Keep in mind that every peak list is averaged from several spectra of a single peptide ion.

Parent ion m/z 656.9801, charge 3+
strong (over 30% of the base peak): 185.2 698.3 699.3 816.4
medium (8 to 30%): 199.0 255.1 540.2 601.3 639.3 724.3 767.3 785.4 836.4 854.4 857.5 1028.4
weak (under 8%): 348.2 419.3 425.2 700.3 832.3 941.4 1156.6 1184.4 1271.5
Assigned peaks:
601.3: y5
698.3: y6
785.4: y7
1028.4: y10
854.4: b8
941.4: b9
1184.4: b12
1271.5: b13
255.1: y2-NH3
419.3: b4-H2O
836.4: b8-H2O
185.2: a2
699.3: y6 isotope
Sequences that fit:
- VLSHSNESSN(+0.98)GASPEISPR	probable
Modifications: deamidation on N10 | Chemical formula: C80H129N25O33 | Calculated monoisotopic mass: 1967.9185 Da | Share of listed intensity explained: 66% | Stretches of unproven order: V1-S8, N10-A12, E15-R19

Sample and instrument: Origin (species): Zea mays. Precursor fragmentation: HCD. MS2 resolution: low (0.5 m/z tolerance).